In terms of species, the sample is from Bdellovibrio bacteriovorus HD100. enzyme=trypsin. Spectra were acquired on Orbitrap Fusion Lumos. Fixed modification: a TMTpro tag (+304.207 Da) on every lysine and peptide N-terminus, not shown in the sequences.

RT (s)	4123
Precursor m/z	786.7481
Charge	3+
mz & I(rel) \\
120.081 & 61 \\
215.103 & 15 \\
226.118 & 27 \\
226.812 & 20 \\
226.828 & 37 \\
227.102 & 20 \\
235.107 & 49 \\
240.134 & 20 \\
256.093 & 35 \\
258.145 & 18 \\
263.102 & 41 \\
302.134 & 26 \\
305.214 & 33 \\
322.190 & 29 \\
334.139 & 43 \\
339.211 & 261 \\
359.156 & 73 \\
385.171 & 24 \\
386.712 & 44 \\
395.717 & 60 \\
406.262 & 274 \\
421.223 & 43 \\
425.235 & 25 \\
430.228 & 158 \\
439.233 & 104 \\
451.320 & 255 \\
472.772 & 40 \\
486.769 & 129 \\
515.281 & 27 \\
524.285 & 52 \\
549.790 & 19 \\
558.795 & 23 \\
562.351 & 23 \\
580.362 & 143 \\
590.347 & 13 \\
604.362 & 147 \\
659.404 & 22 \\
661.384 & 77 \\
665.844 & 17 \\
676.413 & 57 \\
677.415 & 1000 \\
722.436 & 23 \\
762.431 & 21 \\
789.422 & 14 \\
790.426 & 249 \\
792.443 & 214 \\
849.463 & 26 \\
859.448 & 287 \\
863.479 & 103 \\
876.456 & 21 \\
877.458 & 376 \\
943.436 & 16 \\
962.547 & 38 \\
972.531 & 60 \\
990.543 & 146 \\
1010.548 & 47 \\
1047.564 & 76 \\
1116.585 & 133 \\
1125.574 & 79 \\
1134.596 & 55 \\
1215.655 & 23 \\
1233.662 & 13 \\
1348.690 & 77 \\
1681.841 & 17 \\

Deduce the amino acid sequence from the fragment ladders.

Neutral precursor mass: 2357.222 Da, from m/z 786.7481 at charge 3+.

y series, reading in from the C-terminus, initial value water plus a proton (19.018):
y1 451.320: +432.302 = K(+304.21)
y2 580.362: +129.042 = E
y3 677.415: +97.053 = P
y4 792.443: +115.028 = D
y5 863.479: +71.036 = A
y6 1010.548: +147.069 = F
y7 1125.574: +115.026 = D
Last y ion to whole peptide (MH+): 1232.66 = residues not identified by this step

b ions: N-terminus first, starting mass one proton (1.007):
b1 406.262: +405.255 = T with the terminal +304.21
b3 604.362: +198.100 = a gap, perhaps P + T
b4 661.384: +57.022 = G
b5 790.426: +129.042 = E
b6 877.458: +87.032 = S
b7 990.543: +113.085 = L/I
b8 1047.564: +57.021 = G
b9 1134.596: +87.032 = S
b10 1233.662: +99.066 = V
b11 1348.690: +115.028 = D

Result: T[198.100]GESLGSVDFADPEK, incomplete where a mass is shown. L stands for leucine or isoleucine, which have the same mass.

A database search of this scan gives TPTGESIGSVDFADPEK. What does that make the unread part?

198.100 Da is PT, whose residues add up to 198.100.
The peptide's calculated mass is 2357.225 Da.

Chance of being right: 99%
Assignments:
451.320 → y1 +K
580.362 → y2 +E
677.415 → y3 +P
339.211 → y3(2+)
792.443 → y4 +D
863.479 → y5 +A
1010.548 → y6 +F
1125.574 → y7 +D
406.262 → b1 +T
604.362 → b3 +PT
661.384 → b4 +G
790.426 → b5 +E
877.458 → b6 +S
990.543 → b7 +I
1047.564 → b8 +G
1134.596 → b9 +S
1233.662 → b10 +V
1348.690 → b11 +D
562.351 → y2-H2O
659.404 → y3-H2O
859.448 → b6-H2O
972.531 → b7-H2O
1116.585 → b9-H2O
1215.655 → b10-H2O
762.431 → a5
849.463 → a6
962.547 → a7
215.103 → VD internal
227.102 → PE internal
235.107 → DF-CO internal
240.134 → SIG-H2O internal
258.145 → SIG internal
263.102 → DF internal
302.134 → SVD internal
334.139 → DFA internal
359.156 → GSVD internal
385.171 → PTGE internal
120.081 → imm(F)
305.214 → cleaved tag